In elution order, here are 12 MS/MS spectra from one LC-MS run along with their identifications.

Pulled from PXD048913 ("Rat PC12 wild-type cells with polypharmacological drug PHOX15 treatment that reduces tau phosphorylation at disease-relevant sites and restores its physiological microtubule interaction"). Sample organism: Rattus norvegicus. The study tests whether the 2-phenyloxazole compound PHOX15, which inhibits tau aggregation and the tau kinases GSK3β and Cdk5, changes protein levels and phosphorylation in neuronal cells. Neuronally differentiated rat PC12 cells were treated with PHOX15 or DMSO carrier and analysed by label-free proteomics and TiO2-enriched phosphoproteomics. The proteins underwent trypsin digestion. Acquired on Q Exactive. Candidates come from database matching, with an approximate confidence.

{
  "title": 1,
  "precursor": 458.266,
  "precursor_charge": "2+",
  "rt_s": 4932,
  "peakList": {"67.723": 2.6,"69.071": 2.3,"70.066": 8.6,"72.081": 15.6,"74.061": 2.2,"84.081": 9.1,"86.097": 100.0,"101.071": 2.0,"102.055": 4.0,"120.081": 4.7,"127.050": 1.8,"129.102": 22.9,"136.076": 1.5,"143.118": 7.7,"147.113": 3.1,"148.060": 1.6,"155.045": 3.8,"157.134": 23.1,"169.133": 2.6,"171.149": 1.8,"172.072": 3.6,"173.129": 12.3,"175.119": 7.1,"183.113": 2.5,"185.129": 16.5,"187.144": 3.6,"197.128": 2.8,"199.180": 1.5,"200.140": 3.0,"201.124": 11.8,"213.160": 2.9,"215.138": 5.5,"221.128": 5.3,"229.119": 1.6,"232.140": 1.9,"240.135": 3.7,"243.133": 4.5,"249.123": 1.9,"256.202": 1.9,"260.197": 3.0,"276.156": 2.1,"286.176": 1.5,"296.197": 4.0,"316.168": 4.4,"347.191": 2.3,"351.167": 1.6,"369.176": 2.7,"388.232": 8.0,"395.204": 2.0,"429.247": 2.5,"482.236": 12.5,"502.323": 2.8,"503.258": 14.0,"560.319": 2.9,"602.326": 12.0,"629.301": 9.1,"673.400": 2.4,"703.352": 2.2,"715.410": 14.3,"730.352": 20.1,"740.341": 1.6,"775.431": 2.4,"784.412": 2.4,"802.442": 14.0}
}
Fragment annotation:
175.12 y(1)
388.23 y(3)
503.26 y(4)
602.33 y(5)
715.41 y(6)
802.44 y(7)
201.12 b(2)
183.11 b(2)-H2O
296.20 b(3)-H2O
173.13 a(2)
213.16 int. LV
72.08 imm(V)
86.10 imm(L/I)
Putative peptide: LSLVDVNR - 99%

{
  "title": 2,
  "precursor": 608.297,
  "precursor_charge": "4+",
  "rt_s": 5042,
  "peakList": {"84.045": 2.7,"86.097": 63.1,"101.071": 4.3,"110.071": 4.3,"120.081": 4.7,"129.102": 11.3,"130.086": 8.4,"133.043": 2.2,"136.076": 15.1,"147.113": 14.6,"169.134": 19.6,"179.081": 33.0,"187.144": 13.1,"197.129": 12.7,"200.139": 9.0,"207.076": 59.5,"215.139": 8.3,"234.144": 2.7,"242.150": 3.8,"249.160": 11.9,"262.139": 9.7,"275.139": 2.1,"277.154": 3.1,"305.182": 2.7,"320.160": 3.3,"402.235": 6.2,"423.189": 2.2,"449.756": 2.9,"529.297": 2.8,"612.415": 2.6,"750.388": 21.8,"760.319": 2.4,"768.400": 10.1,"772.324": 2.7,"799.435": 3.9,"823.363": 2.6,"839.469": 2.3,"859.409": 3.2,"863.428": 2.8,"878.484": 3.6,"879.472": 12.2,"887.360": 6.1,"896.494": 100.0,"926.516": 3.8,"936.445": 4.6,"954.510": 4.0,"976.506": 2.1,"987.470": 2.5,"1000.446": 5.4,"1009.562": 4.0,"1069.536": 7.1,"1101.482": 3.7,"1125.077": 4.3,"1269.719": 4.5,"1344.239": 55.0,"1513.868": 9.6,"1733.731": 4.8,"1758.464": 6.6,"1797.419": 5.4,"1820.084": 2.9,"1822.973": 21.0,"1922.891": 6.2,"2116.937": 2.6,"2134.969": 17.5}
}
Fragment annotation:
147.11 y(1)
234.14 y(2)
305.18 y(3)
402.24 y(4)
1922.89 y(15)
2134.97 y(17)
197.13 b(2)
129.10 y(1)-H2O
130.09 y(1)-NH3
2116.94 y(17)-H2O
169.13 a(2)
84.05 imm(E-H2O)
86.10 imm(L/I)
101.07 imm(Q)
110.07 imm(H)
120.08 imm(F)
133.04 imm(C(cam))
Putative peptide: VPVPDERFDFLC[Carbamidomethyl]QC[Carbamidomethyl]HKPASK - 90%

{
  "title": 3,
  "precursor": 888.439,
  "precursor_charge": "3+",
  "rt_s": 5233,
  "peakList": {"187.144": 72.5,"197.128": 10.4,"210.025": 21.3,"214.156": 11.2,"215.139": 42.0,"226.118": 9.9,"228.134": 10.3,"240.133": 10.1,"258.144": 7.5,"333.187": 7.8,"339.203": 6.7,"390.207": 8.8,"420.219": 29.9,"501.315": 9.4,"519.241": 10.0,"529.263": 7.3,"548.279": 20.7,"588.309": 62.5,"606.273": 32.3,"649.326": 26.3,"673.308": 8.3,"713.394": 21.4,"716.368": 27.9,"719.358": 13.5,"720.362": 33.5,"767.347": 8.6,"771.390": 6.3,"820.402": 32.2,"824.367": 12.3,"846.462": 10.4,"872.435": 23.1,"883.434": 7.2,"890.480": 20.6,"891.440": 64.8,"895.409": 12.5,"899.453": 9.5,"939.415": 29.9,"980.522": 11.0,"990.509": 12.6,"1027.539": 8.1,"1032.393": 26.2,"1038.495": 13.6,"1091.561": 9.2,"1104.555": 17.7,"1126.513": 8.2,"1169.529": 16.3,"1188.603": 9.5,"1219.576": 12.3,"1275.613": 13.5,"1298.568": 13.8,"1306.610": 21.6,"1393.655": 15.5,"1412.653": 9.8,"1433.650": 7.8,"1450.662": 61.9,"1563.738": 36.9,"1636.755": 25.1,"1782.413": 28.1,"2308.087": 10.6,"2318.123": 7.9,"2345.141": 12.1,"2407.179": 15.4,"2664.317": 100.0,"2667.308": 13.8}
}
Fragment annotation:
939.42 y(9)
1038.50 y(10)
1169.53 y(11)
1298.57 y(12)
1636.76 y(15)
258.14 b(2)
529.26 b(5)
771.39 b(7)
899.45 b(9)
1027.54 b(10)
519.24 y(5)-H2O
1393.66 y(13)-H2O
240.13 b(2)-H2O
339.20 b(3)-H2O
Putative peptide: KEVGDELGAKPQLEMVTEATSDTSK - 90%

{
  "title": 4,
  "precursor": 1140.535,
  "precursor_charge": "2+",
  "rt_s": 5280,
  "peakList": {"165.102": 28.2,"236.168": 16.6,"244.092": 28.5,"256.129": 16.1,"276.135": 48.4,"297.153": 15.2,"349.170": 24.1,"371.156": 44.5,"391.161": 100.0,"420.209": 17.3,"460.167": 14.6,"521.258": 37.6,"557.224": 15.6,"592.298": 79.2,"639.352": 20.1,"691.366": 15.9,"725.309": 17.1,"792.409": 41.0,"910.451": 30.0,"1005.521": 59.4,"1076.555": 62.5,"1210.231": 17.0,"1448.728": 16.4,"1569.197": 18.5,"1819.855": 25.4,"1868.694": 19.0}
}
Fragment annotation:
349.17 y(3)
420.21 y(4)
521.26 y(5)
592.30 y(6)
691.37 y(7)
792.41 y(8)
1005.52 y(11)
1076.56 y(12)
1448.73 y(16)
276.14 b(2)
391.16 b(3)
244.09 int. QD
256.13 int. APS
371.16 int. DAPS
557.22 int. PSADGE
Putative peptide: FQDAPSADGESVAGGVTVATASDK - 90%

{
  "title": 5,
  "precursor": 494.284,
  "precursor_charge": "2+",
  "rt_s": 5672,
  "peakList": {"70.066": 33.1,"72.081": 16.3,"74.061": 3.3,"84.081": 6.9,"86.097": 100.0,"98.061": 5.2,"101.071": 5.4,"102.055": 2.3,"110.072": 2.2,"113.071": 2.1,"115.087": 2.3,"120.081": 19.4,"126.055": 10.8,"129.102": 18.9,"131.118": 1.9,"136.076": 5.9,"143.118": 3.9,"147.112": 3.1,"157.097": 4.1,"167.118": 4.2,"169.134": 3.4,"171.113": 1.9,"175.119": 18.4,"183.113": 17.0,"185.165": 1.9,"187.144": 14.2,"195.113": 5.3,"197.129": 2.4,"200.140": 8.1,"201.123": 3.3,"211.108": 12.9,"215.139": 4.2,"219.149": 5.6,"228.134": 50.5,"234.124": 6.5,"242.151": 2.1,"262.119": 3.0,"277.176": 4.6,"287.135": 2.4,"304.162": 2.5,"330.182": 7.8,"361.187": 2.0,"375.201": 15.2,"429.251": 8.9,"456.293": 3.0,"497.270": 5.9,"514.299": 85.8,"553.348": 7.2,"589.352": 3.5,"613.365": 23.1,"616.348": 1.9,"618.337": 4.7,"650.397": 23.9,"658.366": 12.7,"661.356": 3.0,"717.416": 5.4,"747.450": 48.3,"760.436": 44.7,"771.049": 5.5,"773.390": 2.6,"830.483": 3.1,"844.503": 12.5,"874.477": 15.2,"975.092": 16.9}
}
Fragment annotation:
175.12 y(1)
304.16 y(2)
514.30 y(4)
613.37 y(5)
760.44 y(6)
874.48 y(7)
228.13 b(2)
375.20 b(3)
287.14 y(2)-NH3
497.27 y(4)-NH3
211.11 b(2)-NH3
200.14 a(2)
169.13 int. VP-CO
197.13 int. VP
234.12 int. NF-CO
262.12 int. NF
361.19 int. NFV
70.07 imm(P)
72.08 imm(V)
86.10 imm(L/I)
102.06 imm(E)
120.08 imm(F)
Putative peptide: LNFVPLER - 99%

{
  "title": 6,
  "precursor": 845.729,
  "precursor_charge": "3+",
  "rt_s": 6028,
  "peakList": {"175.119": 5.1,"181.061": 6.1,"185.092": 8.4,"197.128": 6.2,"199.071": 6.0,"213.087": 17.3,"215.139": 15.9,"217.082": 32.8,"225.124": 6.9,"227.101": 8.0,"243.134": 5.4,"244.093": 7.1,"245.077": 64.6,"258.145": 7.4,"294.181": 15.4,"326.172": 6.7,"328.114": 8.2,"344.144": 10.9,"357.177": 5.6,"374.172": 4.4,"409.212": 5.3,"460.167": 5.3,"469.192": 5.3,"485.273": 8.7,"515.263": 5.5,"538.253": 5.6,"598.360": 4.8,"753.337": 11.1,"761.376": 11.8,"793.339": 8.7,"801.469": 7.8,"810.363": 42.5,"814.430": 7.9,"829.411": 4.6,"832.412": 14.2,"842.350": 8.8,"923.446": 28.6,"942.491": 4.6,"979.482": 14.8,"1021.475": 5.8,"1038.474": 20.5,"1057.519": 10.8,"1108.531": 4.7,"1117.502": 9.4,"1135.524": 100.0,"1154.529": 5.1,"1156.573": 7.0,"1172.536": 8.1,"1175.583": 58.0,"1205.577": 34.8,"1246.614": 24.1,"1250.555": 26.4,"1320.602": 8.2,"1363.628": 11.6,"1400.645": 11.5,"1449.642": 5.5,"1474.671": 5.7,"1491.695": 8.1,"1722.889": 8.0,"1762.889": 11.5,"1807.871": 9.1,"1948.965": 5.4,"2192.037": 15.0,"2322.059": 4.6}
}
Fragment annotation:
294.18 y(2)
409.21 y(3)
538.25 y(4)
753.34 y(6)
810.36 y(7)
923.45 y(8)
1038.47 y(9)
1135.52 y(10)
1250.56 y(11)
1363.63 y(12)
1491.70 y(13)
1948.97 y(17)
2192.04 y(19)
245.08 b(2)
344.14 b(3)
1172.54 b(10)
1400.65 b(12)
793.34 y(7)-NH3
1117.50 y(10)-H2O
1474.67 y(13)-NH3
1154.53 b(10)-H2O
217.08 a(2)
185.09 int. DP-CO
213.09 int. DP
244.09 int. NE
326.17 int. IDP
328.11 int. DPD
357.18 int. QID
460.17 int. NETD
485.27 int. DLKQ
Putative peptide: DEVNETDLKQIDPDLGSQEDFK - 99%
Likely co-fragmented peptide: SVAWAPSGNLLATC[Carbamidomethyl]SR (2+, m/z 845.42): y(1) 175.12, b(3) 258.15, b(5) 515.26, y(11) 1175.58, y(12) 1246.61

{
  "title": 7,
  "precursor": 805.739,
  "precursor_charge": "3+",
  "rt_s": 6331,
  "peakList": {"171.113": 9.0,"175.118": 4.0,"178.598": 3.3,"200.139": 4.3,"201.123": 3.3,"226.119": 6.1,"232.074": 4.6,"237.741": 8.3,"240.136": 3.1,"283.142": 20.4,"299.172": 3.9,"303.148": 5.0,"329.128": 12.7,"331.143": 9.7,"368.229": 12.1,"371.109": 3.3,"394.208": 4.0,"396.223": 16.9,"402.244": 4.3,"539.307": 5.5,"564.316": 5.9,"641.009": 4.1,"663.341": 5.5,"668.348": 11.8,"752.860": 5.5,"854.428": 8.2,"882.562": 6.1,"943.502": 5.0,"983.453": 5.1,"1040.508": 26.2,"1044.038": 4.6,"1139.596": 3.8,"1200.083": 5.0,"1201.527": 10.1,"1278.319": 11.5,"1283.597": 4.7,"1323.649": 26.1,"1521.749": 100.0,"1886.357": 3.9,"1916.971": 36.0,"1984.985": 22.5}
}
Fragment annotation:
175.12 y(1)
402.24 y(4)
539.31 y(5)
668.35 y(6)
854.43 y(7)
1040.51 y(8)
1139.60 y(9)
1323.65 y(11)
1521.75 y(13)
1916.97 y(17)
171.11 b(2)
331.14 b(3)
752.86 y(13)-NH3²⁺
303.15 a(3)
226.12 int. PQ
232.07 int. AC[Carbamidomethyl]
283.14 int. PQG
299.17 int. QGL
329.13 int. AC[Carbamidomethyl]P
394.21 int. PAPQ
396.22 int. PQGL
564.32 int. PAPQGL
Putative peptide: VAC[Carbamidomethyl]PAPQGLPTPSVWWEHAGVR - 99%

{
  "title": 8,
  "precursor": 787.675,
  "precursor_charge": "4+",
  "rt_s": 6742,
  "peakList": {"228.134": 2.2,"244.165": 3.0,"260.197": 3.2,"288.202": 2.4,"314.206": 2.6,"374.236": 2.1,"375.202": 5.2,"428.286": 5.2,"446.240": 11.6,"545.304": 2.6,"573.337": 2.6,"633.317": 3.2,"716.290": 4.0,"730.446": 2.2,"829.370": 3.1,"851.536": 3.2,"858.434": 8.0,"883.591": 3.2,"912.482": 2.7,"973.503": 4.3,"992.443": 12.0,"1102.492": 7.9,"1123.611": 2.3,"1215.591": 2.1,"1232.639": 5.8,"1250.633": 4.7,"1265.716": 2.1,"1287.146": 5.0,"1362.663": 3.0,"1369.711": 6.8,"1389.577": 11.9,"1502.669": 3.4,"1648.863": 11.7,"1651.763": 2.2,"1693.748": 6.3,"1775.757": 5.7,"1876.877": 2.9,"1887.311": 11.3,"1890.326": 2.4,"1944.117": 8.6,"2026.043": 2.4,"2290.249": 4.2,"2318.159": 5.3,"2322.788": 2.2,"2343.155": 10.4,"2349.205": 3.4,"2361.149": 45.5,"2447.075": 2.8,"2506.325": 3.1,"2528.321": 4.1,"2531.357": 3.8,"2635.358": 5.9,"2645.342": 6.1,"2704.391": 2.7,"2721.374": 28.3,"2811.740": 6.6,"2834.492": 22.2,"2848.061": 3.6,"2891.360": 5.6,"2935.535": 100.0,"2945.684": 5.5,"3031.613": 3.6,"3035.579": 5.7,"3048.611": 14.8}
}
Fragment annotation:
288.20 y(2)
633.32 y(5)
858.43 y(7)
1250.63 y(11)
1648.86 y(14)
2349.21 y(20)
2721.37 y(23)
2834.49 y(24)
2935.54 y(25)
3048.61 y(26)
314.21 b(3)
2290.25 b(20)
1232.64 y(11)-H2O
2704.39 y(23)-NH3
3031.61 y(26)-NH3
Putative peptide: VLTLSERPLDFLDLERPPPTPQSEEIR - 90%

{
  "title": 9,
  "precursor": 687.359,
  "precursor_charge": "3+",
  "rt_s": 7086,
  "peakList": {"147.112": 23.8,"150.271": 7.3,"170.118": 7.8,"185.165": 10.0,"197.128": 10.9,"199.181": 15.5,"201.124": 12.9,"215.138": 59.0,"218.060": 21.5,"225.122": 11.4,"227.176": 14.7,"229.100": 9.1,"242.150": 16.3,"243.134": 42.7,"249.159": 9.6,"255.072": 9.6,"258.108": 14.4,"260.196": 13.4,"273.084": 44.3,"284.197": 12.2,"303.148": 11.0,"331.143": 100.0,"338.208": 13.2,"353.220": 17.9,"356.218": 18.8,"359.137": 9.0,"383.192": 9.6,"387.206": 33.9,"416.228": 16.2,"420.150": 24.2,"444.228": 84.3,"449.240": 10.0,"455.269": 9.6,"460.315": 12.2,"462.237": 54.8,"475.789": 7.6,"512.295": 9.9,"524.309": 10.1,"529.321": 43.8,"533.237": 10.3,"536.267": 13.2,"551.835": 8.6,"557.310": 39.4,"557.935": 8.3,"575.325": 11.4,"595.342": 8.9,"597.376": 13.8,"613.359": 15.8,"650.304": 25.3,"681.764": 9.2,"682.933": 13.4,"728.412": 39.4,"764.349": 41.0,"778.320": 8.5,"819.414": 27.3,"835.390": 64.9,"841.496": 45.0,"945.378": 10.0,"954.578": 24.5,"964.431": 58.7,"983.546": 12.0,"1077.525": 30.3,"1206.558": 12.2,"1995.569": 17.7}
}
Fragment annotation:
147.11 y(1)
449.24 y(4)
225.12 y(4)²⁺
536.27 y(5)
650.30 y(6)
764.35 y(7)
835.39 y(8)
964.43 y(9)
1077.53 y(10)
1206.56 y(11)
243.13 b(2)
356.22 b(3)
613.36 b(6)
983.55 b(9)
338.21 b(3)-H2O
524.31 b(5)-H2O
595.34 b(6)-H2O
215.14 a(2)
Putative peptide: ELLVSALQELEANNSTSNK - 90%

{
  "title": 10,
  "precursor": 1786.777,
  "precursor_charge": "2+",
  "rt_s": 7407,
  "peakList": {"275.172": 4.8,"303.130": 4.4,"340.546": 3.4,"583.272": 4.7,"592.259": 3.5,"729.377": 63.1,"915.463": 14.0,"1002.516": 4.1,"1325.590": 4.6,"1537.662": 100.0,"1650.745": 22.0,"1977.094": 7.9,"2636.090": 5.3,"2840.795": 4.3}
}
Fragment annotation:
275.17 y(2)
729.38 y(6)
915.46 y(7)
1325.59 y(10)
1537.66 y(12)
1650.75 y(13)
592.26 b(5)
303.13 int. SSQ
583.27 int. PEEVQ
Putative peptide: EEFVSSQMYSTNYDQILPDC[Carbamidomethyl]YSWPEEVQK - 90%

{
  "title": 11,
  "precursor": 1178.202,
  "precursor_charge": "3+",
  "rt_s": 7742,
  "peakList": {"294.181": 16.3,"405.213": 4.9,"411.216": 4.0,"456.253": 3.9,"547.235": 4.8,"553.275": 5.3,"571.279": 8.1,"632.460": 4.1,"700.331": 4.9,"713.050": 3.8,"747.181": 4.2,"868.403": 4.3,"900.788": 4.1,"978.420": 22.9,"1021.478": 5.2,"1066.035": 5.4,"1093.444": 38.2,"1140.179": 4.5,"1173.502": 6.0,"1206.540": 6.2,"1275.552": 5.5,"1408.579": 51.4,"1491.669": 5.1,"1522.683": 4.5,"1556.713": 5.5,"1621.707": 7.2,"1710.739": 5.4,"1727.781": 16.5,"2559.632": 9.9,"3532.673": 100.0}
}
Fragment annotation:
294.18 y(2)
553.28 y(4)
868.40 y(6)
1727.78 y(13)
456.25 b(4)
571.28 b(5)
700.33 b(6)
978.42 b(8)
1093.44 b(9)
547.24 b(9)²⁺
1206.54 b(10)
1408.58 b(12)
405.21 y(3)-NH3
1710.74 y(13)-NH3
1275.55 b(11)-H2O
Putative peptide: DALRDEYDDLSDLNAVQMESVREWEMQFK - 90%

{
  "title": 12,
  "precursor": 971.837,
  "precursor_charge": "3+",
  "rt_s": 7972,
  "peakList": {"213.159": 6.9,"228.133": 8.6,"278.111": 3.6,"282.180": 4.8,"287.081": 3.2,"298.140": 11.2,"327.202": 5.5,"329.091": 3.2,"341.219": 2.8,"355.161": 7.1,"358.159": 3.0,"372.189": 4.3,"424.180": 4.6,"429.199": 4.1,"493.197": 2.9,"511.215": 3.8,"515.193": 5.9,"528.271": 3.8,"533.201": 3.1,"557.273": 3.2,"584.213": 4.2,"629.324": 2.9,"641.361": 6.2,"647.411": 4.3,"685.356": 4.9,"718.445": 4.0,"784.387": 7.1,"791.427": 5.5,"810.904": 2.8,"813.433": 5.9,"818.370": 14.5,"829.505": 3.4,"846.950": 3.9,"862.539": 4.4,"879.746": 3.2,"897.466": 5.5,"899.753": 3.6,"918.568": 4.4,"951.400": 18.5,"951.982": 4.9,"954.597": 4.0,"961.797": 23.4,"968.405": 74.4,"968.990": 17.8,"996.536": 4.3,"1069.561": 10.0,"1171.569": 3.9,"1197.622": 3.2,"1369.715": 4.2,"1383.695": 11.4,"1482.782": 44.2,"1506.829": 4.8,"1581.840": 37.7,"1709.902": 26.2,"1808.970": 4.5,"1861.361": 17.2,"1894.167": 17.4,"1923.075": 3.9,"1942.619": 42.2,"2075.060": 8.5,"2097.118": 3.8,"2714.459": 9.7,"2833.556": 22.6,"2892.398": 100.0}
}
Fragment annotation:
818.37 y(8)
213.16 b(2)
528.27 b(5)
813.43 b(8)
1383.70 b(13)
1482.78 b(14)
1581.84 b(15)
791.43 b(15)²⁺
1709.90 b(16)
1808.97 b(17)
846.95 b(16)-NH3²⁺
996.54 b(19)-NH3²⁺
298.14 int. PAE
327.20 int. VVQ
341.22 int. QVL
355.16 int. PAEG
358.16 int. LED
429.20 int. LEDA
515.19 int. PAEGC[Carbamidomethyl]
Putative peptide: VLEDALTAIGREDVVQVLSSPAEGC[Carbamidomethyl]SVV - 90%